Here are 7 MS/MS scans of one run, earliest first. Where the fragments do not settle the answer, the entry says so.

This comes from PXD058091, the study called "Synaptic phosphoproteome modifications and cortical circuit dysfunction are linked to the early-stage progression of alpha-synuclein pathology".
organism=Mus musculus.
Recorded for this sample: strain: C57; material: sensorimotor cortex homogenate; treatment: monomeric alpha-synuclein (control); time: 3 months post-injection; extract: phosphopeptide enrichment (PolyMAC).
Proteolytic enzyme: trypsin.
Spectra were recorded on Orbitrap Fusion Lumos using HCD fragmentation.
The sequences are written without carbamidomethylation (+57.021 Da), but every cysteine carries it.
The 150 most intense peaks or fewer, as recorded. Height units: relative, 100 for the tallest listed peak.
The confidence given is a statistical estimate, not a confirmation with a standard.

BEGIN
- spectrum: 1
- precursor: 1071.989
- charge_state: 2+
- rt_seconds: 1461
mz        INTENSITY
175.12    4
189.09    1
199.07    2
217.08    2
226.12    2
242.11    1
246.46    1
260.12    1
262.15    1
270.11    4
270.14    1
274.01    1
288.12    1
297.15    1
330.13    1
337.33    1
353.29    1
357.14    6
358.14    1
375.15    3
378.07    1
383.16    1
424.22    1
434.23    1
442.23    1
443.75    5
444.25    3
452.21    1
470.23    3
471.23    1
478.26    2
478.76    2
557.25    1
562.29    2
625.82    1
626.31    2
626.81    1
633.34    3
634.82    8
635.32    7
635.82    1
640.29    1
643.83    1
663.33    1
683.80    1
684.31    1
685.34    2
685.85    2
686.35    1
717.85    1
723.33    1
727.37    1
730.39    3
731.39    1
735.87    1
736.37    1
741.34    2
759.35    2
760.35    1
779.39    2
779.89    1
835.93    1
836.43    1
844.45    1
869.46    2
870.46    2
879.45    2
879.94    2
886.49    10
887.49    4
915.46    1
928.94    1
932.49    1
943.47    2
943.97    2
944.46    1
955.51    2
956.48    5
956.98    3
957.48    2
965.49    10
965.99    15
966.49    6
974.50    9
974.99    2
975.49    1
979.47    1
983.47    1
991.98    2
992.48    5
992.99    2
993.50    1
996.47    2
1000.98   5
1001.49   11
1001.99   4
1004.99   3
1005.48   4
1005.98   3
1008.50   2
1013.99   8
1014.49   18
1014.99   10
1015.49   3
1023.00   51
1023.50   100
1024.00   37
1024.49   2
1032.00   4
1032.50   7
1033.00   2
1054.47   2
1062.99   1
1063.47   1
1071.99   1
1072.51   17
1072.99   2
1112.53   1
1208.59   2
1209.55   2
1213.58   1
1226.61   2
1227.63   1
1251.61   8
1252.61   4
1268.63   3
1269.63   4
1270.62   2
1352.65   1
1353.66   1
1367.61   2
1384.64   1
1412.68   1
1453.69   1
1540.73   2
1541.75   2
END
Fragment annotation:
175.12	y1
262.15	y2
434.23	y4
562.29	y5
633.34	y6
886.49	y8
683.80	y12²⁺
1014.49	y19²⁺
217.08	b2
288.12	b3
375.15	b4
869.46	y8-NH3
955.51	y9-H3PO4
1268.63	y12-H3PO4
634.82	y12-H3PO4²⁺
685.34	y13-H3PO4²⁺
735.87	y14-H3PO4²⁺
779.39	y15-H3PO4²⁺
835.93	y16-H3PO4²⁺
879.45	y17-H3PO4²⁺
965.49	y19-H3PO4²⁺
1005.48	y19-H2O²⁺
199.07	b2-H2O
270.11	b3-H2O
357.14	b4-H2O
470.23	b5-H2O
557.25	b6-H2O
759.35	b8-H2O
1412.68	b14-H3PO4
189.09	a2
260.12	a3
1023.00	precursor-H3PO4²⁺
1062.99	precursor-H2O²⁺
1063.47	precursor-NH3²⁺
1071.99	precursor²⁺
358.14	b4-H2O iso1
471.23	b5-H2O iso1
635.32	y12-H3PO4²⁺ iso1
635.82	y12-H3PO4²⁺ iso2
685.85	y13-H3PO4²⁺ iso1
686.35	y13-H3PO4²⁺ iso2
736.37	y14-H3PO4²⁺ iso1
760.35	b8-H2O iso1
779.89	y15-H3PO4²⁺ iso1
836.43	y16-H3PO4²⁺ iso1
870.46	y8-NH3 iso1
879.94	y17-H3PO4²⁺ iso1
887.49	y8 iso1
965.99	y19-H3PO4²⁺ iso1
966.49	y19-H3PO4²⁺ iso2
1005.98	y19-H2O²⁺ iso1
1014.99	y19²⁺ iso1
1015.49	y19²⁺ iso2
1023.50	precursor-H3PO4²⁺ iso1
1024.00	precursor-H3PO4²⁺ iso2
1269.63	y12-H3PO4 iso1
Shortlist:
1. DTASLSTTPSES(+79.97)PRAQATSR (0.95)
Calculated mass: 2141.9590 Da | Backbone bonds with an ion: 11 of 19 | Protein: Gephyrin (Gphn, Q8BUV3) | Protein positions: 259-278

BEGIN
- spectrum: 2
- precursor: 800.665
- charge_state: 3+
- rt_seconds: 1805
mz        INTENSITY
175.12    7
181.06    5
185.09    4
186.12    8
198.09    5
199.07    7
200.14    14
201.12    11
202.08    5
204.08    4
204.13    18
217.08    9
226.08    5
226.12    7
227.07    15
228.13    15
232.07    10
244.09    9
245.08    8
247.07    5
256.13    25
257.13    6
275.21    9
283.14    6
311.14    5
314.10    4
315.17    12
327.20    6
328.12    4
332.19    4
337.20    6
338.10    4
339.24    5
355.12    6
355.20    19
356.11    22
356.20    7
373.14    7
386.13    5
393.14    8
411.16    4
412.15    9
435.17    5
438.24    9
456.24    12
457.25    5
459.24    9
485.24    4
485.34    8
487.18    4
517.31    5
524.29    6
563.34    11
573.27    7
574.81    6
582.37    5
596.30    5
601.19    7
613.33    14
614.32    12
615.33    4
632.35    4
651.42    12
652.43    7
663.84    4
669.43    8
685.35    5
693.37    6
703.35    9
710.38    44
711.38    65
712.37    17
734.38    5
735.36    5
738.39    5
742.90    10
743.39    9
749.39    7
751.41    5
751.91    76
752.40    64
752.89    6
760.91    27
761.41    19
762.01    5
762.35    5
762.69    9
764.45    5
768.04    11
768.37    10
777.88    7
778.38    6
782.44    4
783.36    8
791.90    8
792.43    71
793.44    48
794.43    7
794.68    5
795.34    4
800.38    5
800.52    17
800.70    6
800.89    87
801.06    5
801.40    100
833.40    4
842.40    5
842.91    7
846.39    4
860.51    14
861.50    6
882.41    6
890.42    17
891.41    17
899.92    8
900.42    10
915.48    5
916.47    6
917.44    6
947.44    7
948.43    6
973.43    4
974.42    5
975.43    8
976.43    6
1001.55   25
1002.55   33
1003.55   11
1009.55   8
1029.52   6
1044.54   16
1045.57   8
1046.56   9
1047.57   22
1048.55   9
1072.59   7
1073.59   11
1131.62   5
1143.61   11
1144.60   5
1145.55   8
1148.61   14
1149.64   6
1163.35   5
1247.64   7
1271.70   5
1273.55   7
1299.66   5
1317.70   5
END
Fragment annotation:
275.21	y2
485.34	y4
749.39	y6
783.36	y13²⁺
891.41	y15²⁺
244.09	b2
373.14	b3
651.42	y6-H3PO4
1009.55	y9-H3PO4
734.38	y13-H3PO4²⁺
777.88	y14-H3PO4²⁺
842.40	y15-H3PO4²⁺
882.41	y15-H2O²⁺
899.92	y16-H3PO4²⁺
226.08	b2-H2O
227.07	b2-NH3
355.12	b3-H2O
356.11	b3-NH3
601.19	b5-H2O
1163.35	b10-NH3
794.68	precursor-H2O³⁺
652.43	y6-H3PO4 iso1
778.38	y14-H3PO4²⁺ iso1
842.91	y15-H3PO4²⁺ iso1
900.42	y16-H3PO4²⁺ iso1
Shortlist:
1. QDEMDESDDDLDDKPS(+79.97)PIKK (0.85)
2. QDEMDES(+79.97)DDDLDDKPSPIKK (0.05)
Positional isomers that this scan does not fully resolve.
Calculated mass: 2398.9723 Da | Backbone bonds with an ion: 7 of 19 | Protein: Arf-GAP with SH3 domain, ANK repeat and PH domain-containing protein 1 (Asap1, Q9QWY8) | Protein positions: 726-745

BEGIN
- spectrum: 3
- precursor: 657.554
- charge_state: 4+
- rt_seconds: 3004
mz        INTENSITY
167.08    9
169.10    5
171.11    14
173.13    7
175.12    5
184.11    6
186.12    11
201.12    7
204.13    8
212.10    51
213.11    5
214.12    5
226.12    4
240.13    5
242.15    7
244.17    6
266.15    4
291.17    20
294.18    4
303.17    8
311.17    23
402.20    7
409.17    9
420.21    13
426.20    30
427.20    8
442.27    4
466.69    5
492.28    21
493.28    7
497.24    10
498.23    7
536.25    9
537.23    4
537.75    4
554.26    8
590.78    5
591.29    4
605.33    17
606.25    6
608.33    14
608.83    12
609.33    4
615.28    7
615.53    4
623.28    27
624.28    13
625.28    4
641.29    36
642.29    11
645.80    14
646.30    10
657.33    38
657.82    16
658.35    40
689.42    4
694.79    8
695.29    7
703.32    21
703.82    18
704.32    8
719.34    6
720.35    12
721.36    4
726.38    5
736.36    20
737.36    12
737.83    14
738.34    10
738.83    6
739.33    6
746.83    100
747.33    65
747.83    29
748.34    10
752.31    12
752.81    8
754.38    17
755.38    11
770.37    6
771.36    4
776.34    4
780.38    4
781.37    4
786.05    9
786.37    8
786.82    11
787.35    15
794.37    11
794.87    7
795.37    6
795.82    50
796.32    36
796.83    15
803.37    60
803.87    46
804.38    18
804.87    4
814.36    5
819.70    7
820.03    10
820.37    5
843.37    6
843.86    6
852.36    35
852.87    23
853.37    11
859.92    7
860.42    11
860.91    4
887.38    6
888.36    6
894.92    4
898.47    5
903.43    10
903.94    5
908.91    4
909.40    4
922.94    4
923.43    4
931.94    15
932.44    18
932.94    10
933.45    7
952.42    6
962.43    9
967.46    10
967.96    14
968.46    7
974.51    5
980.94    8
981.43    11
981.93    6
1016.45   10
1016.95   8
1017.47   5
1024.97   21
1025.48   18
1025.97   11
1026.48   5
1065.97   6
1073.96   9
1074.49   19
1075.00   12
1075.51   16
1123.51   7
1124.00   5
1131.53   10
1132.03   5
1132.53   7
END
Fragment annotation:
204.13	y2
291.17	y3
420.21	y4
605.33	y6
303.17	y6²⁺
720.35	y7
694.79	y12²⁺
752.31	y13²⁺
795.82	y14²⁺
852.36	y15²⁺
908.91	y16²⁺
952.42	y17²⁺
980.94	y18²⁺
1016.45	y19²⁺
1073.96	y20²⁺
1123.51	y21²⁺
787.35	y22³⁺
819.70	y23³⁺
171.11	b2
186.12	y2-H2O
402.20	y4-H2O
703.32	y7-NH3
645.80	y12-H3PO4²⁺
746.83	y14-H3PO4²⁺
786.82	y14-H2O²⁺
803.37	y15-H3PO4²⁺
843.37	y15-H2O²⁺
859.92	y16-H3PO4²⁺
903.43	y17-H3PO4²⁺
931.94	y18-H3PO4²⁺
967.46	y19-H3PO4²⁺
1024.97	y20-H3PO4²⁺
1131.53	y22-H3PO4²⁺
794.37	b9-NH3
173.13	int SI-CO
184.11	int PN-CO
201.12	int SI
212.10	int PN
214.12	int NV
311.17	int VPN
426.20	int PNVD
497.24	int PNVDA
554.26	int PNVDAG
213.11	int PN iso1
427.20	int PNVD iso1
646.30	y12-H3PO4²⁺ iso1
695.29	y12²⁺ iso1
704.32	y7-NH3 iso1
721.36	y7 iso1
747.33	y14-H3PO4²⁺ iso1
747.83	y14-H3PO4²⁺ iso2
748.34	y14-H3PO4²⁺ iso3
752.81	y13²⁺ iso1
795.37	b9-NH3 iso1
796.32	y14²⁺ iso1
796.83	y14²⁺ iso2
803.87	y15-H3PO4²⁺ iso1
804.38	y15-H3PO4²⁺ iso2
804.87	y15-H3PO4²⁺ iso3
820.03	y23³⁺ iso1
820.37	y23³⁺ iso2
852.87	y15²⁺ iso1
853.37	y15²⁺ iso2
860.42	y16-H3PO4²⁺ iso1
860.91	y16-H3PO4²⁺ iso2
903.94	y17-H3PO4²⁺ iso1
967.96	y19-H3PO4²⁺ iso1
968.46	y19-H3PO4²⁺ iso2
981.43	y18²⁺ iso1
981.93	y18²⁺ iso2
1016.95	y19²⁺ iso1
1025.48	y20-H3PO4²⁺ iso1
1025.97	y20-H3PO4²⁺ iso2
1026.48	y20-H3PO4²⁺ iso3
1132.03	y22-H3PO4²⁺ iso1
1132.53	y22-H3PO4²⁺ iso2
Shortlist:
1. AVPNVDAGSIISDTERS(+79.97)DDGKESGK (0.60)
2. AVPNVDAGSIISDT(+79.97)ERSDDGKESGK (0.35)
Positional isomers that this scan does not fully resolve.
Protein: Neurobeachin (Nbea, Q9EPN1) | Protein positions: 1241-1265

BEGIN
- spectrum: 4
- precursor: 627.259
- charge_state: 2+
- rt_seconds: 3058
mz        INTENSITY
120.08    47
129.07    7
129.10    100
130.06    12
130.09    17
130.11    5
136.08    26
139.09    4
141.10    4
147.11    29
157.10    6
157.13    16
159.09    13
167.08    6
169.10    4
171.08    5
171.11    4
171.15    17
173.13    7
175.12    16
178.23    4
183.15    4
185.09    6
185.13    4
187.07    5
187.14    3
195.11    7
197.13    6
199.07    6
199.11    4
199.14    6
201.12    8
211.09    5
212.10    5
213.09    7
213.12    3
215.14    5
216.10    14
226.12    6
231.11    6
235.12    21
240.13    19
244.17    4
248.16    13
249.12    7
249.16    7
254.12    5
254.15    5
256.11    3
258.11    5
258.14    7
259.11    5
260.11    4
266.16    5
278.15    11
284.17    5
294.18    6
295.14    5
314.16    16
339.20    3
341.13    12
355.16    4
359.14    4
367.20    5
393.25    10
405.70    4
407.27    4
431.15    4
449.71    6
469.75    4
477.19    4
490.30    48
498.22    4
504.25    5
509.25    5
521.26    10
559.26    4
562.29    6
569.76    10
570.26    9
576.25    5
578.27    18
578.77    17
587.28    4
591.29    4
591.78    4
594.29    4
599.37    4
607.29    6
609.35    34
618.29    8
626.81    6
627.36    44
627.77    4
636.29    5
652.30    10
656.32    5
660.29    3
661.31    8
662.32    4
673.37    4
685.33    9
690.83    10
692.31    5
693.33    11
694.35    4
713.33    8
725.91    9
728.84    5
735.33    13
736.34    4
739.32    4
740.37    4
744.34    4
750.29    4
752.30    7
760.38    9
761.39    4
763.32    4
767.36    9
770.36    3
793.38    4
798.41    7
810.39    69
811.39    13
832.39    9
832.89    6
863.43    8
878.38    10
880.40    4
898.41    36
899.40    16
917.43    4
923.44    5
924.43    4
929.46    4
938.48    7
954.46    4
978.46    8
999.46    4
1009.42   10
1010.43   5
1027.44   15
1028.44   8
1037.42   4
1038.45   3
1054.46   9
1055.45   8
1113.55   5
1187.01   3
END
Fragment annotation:
147.11	y1
278.15	y2
521.26	y4
652.30	y5
258.14	b2
129.10	y1-H2O
130.09	y1-NH3
735.33	y6-H3PO4
1027.44	y8-H3PO4
240.13	b2-H2O
504.25	b4-H3PO4
692.31	b6-H3PO4
878.38	b7-H3PO4
1009.42	b8-H3PO4
578.27	precursor-H3PO4²⁺
136.08	imm. Y
159.09	imm. W
130.11	y1-H2O iso1
578.77	precursor-H3PO4²⁺ iso1
736.34	y6-H3PO4 iso1
1010.43	b8-H3PO4 iso1
1028.44	y8-H3PO4 iso1
Shortlist:
1. KEYT(+79.97)MGWMK (0.98)
Calculated mass: 1252.5022 Da | Backbone bonds with an ion: 5 of 8 | Protein: NAD-dependent protein deacetylase sirtuin-2 (Sirt2, Q8VDQ8) | Protein positions: 202-210

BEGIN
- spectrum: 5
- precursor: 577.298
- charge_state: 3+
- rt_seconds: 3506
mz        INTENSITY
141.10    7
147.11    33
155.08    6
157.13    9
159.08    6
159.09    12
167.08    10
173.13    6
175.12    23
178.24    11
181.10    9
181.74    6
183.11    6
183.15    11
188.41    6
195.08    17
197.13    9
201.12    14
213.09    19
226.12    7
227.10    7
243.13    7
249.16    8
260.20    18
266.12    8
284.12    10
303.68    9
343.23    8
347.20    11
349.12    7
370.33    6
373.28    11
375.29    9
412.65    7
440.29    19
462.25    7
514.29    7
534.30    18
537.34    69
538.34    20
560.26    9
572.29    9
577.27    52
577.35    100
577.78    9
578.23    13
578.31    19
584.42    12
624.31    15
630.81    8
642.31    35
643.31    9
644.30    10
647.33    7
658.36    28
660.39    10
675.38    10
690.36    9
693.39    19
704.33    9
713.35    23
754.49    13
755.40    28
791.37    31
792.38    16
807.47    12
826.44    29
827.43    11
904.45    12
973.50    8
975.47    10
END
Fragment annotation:
147.11	y1
343.23	y3
440.29	y4
537.34	y5
704.33	y6
791.37	y7
904.45	y8
975.47	y9
642.31	b7
755.40	b8
826.44	b9
303.68	y6-H3PO4²⁺
693.39	y7-H3PO4
347.20	y7-H3PO4²⁺
624.31	b7-H2O
183.15	a2
173.13	int LS-CO
183.11	int LS-H2O
197.13	int PV
201.12	int LS
226.12	int PAG
243.13	int EL
538.34	y5 iso1
643.31	b7 iso1
792.38	y7 iso1
Shortlist:
1. LPAGSSELALSS(+79.97)PPPVK (0.98)
Calculated mass: 1728.8699 Da | Backbone bonds with an ion: 9 of 16 | Protein: Regulator of G-protein signaling 12 (Rgs12, Q8CGE9) | Protein positions: 1222-1238

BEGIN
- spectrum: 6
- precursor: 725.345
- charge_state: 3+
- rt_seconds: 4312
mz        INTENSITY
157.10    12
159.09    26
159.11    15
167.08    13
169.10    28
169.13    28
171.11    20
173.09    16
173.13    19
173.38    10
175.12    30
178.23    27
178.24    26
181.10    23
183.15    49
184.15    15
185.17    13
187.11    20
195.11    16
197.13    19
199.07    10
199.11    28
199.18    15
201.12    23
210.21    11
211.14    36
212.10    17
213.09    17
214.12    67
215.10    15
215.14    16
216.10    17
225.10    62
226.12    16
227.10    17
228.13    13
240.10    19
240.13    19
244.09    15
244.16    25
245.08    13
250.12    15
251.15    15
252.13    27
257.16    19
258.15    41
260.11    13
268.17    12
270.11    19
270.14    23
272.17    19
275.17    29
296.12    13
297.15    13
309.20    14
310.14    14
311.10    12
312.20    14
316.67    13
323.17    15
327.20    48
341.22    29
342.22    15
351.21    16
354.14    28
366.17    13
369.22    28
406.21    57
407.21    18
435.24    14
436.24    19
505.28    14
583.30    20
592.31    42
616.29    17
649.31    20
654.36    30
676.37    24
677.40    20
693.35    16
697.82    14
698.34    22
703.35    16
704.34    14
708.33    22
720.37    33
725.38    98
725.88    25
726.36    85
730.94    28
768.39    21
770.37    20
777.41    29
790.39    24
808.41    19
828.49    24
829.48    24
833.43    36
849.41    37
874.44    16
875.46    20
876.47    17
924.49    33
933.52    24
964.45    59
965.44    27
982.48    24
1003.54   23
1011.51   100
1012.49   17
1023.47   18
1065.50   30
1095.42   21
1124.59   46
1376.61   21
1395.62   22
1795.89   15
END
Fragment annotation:
275.17	y2
406.21	y3
505.28	y4
592.31	y5
720.37	y6
849.41	y7
964.45	y8
1065.50	y9
211.14	b2
312.20	b3
1012.49	b9
257.16	y2-H2O
258.15	y2-NH3
703.35	y6-NH3
616.29	y11-H3PO4²⁺
697.82	y12-H3PO4²⁺
183.15	a2
252.13	int PTA-H2O
270.14	int PTA
369.22	int PTAV
184.15	a2 iso1
407.21	y3 iso1
Shortlist:
1. LPTAVSLYS(+79.97)PTDEQSVMQK (0.98)
Calculated mass: 2173.0014 Da | Backbone bonds with an ion: 11 of 18 | Protein: Protein piccolo (Pclo, Q9QYX7) | Protein positions: 1821-1839

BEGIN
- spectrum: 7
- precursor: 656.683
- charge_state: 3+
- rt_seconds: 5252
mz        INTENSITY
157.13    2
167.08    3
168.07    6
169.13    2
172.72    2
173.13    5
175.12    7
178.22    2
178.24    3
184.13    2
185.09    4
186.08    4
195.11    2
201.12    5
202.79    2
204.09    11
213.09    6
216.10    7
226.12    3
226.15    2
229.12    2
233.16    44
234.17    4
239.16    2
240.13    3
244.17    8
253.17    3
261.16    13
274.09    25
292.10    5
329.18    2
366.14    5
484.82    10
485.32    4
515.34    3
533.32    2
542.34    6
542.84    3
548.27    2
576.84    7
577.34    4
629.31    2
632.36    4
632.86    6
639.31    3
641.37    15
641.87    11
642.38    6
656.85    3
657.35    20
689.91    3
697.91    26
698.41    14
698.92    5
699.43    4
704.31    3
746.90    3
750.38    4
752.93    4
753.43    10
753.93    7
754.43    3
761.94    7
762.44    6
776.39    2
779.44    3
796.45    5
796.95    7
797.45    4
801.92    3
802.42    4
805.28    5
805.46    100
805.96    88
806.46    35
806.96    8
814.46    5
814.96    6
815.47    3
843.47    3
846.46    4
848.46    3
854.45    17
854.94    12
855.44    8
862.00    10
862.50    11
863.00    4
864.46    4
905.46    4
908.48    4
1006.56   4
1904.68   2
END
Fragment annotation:
175.12	y1
515.34	y4
484.82	y8²⁺
542.34	y9²⁺
746.90	y12²⁺
854.45	y14²⁺
261.16	b2
576.84	y10-H3PO4²⁺
641.37	y11-H3PO4²⁺
697.91	y12-H3PO4²⁺
761.94	y13-H3PO4²⁺
801.92	y13-H2O²⁺
802.42	y13-NH3²⁺
805.46	y14-H3PO4²⁺
862.00	y15-H3PO4²⁺
233.16	a2
173.13	int LS-CO
201.12	int LS
216.10	int SQ
329.18	int LSQ
234.17	a2 iso1
485.32	y8²⁺ iso1
542.84	y9²⁺ iso1
577.34	y10-H3PO4²⁺ iso1
641.87	y11-H3PO4²⁺ iso1
698.41	y12-H3PO4²⁺ iso1
698.92	y12-H3PO4²⁺ iso2
762.44	y13-H3PO4²⁺ iso1
805.96	y14-H3PO4²⁺ iso1
806.46	y14-H3PO4²⁺ iso2
806.96	y14-H3PO4²⁺ iso3
854.94	y14²⁺ iso1
855.44	y14²⁺ iso2
862.50	y15-H3PO4²⁺ iso1
863.00	y15-H3PO4²⁺ iso2
Shortlist:
1. FLSQIES(+79.97)DRLALLQVR (0.99)
Calculated mass: 1967.0241 Da | Backbone bonds with an ion: 6 of 15